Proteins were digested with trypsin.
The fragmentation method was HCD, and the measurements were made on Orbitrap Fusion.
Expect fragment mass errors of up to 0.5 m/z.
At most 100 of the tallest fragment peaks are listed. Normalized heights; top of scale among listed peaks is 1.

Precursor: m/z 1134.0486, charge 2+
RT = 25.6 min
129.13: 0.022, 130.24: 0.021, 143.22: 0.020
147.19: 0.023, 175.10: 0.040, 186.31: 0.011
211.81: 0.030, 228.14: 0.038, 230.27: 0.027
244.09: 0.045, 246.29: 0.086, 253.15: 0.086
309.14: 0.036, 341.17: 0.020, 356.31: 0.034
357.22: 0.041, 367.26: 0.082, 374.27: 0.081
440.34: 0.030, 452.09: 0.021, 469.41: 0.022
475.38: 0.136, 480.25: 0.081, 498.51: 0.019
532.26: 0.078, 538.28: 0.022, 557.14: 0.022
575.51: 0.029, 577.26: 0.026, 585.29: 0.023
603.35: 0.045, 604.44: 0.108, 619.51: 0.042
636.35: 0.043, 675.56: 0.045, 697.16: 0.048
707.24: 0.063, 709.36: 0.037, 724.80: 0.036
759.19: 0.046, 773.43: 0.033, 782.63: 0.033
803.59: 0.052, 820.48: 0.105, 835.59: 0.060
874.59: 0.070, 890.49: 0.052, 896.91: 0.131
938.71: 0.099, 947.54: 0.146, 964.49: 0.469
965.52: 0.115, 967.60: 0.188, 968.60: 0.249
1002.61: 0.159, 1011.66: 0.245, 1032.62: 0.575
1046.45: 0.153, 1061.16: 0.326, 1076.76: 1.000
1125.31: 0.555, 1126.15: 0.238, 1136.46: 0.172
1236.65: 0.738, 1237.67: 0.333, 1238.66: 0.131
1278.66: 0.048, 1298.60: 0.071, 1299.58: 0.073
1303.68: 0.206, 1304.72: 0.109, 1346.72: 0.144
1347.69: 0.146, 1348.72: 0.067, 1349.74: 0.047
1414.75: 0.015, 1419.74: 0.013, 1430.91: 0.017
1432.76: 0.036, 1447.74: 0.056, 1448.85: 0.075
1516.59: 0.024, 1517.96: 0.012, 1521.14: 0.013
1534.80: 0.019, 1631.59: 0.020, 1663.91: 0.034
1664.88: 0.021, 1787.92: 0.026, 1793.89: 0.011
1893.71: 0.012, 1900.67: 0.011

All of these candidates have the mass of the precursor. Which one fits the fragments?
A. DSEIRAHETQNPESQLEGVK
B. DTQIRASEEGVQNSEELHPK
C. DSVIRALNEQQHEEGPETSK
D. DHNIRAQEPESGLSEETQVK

DHNIRAQEPESGLSEETQVK, candidate D. b and y ions with a match: 8 for A, 6 for B, 6 for C and 29 for D.

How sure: 99%
Fragment matches: 129.13 is y(1)-H2O, 147.19 is y(1), 228.14 is y(2)-H2O, 246.29 is y(2), 253.15 is b(2), 356.31 is y(3)-H2O, 357.22 is y(3)-NH3, 367.26 is b(3), 374.27 is y(3), 475.38 is y(4), 480.25 is b(4), 604.44 is y(5), 636.35 is b(5), 820.48 is y(7), 835.59 is b(7), 896.91 is b(16)++, 938.71 is b(17)-H2O++, 947.54 is b(8)-NH3 or b(17)++, 964.49 is b(8), 965.52 is b(8) M+1, 1002.61 is b(18)-H2O++, 1011.66 is b(18)++, 1061.16 is b(19)++, 1076.76 is y(19)++, 1125.31 is precursor-H2O++, 1303.68 is y(12), 1304.72 is y(12) M+1, 1414.75 is y(13)-H2O, 1432.76 is y(13), 1447.74 is b(13), 1534.80 is b(14), 1663.91 is b(15), 1664.88 is b(15) M+1, 1787.92 is y(16)